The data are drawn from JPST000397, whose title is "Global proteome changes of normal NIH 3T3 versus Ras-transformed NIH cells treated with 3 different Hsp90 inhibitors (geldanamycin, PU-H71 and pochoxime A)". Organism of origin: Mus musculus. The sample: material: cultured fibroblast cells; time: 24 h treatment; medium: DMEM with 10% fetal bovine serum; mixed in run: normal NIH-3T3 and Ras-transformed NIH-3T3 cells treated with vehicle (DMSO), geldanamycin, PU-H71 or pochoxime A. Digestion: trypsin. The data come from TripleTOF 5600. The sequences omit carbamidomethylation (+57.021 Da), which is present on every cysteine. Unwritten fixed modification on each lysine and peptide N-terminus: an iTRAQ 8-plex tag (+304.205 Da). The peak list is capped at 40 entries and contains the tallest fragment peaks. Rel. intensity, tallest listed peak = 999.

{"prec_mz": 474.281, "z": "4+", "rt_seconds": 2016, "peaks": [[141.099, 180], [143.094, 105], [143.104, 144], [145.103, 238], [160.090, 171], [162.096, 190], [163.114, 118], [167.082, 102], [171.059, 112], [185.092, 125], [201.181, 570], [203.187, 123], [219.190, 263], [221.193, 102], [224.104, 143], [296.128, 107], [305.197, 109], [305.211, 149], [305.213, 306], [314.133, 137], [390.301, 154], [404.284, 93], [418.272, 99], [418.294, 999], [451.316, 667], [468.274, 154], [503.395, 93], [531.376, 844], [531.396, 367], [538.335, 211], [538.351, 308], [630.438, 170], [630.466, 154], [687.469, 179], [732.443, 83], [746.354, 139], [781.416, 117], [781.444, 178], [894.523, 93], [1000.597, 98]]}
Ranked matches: {"ILVGPSEIGDASK": "99%"}
Mods: only the fixed ones | Molecular formula: C70[13C]14H144N20[15N]2O26 | Theoretical neutral mass: 1893.1033 Da | Intensity explained: 51% | Protein match: Filamin-C (Flnc, Q8VHX6) | Protein positions: 2032-2044 | Stretches of unproven order: P5-E7, G9-D10
Fragment annotation:
167.082  internal PS-H2O
185.092  internal PS
305.197  y3 2+
305.211  tag ion
314.133  internal PSE
390.301  a1
418.294  b1
451.316  y1
503.395  a2
531.376  b2
538.351  y2
630.438  b3
687.469  b4
781.444  y5
894.523  y6
1000.597  b7